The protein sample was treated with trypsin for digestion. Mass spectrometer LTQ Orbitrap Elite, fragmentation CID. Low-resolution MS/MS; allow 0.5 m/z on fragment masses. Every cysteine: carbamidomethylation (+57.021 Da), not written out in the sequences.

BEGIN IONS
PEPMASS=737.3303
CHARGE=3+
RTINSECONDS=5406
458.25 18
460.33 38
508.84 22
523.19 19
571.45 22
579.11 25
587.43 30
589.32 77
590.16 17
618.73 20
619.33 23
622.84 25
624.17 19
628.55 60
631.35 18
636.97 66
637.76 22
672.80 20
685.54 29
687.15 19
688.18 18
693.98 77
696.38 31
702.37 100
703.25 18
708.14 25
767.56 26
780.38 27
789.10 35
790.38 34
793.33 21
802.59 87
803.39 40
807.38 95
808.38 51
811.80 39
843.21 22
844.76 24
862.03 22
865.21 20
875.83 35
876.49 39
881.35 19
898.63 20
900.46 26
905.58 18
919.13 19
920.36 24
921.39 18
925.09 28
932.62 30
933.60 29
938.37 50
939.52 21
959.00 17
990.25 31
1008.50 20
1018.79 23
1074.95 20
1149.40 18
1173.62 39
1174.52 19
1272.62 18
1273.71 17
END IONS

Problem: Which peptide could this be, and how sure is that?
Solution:
1. GHNVDFNFLEVMSMENNGR - almost certain

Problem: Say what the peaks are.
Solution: y4 = 460.33; b5 or b9(2+) = 523.19; b10(2+) = 587.43; y5 = 589.32; y5 isotope = 590.16; b11(2+) = 636.97; b12(2+) = 702.37; b14-18(2+) = 802.59; y7 = 807.38; y7 isotope = 808.38; b14(2+) = 811.80; y14(2+) = 844.76; b15(2+) = 875.83; y8 = 938.37; y8 isotope = 939.52; b17(2+) = 990.25; y17(2+) = 1008.50; b18(2+) = 1018.79; b10 = 1173.62; b10 isotope = 1174.52; b11 = 1272.62; b11 isotope = 1273.71

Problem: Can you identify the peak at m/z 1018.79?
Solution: Ion: b18(2+). m/z: 1018.79. Corresponds to the first 18 residues (GHNVDFNFLEVMSMENNG), charge 2+.

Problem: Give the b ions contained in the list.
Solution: b10, b11, b12, b14, b15, b17 and b18.

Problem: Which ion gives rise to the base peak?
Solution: That peak, m/z 702.37, is b12(2+): the first 12 residues (GHNVDFNFLEVM), charge 2+.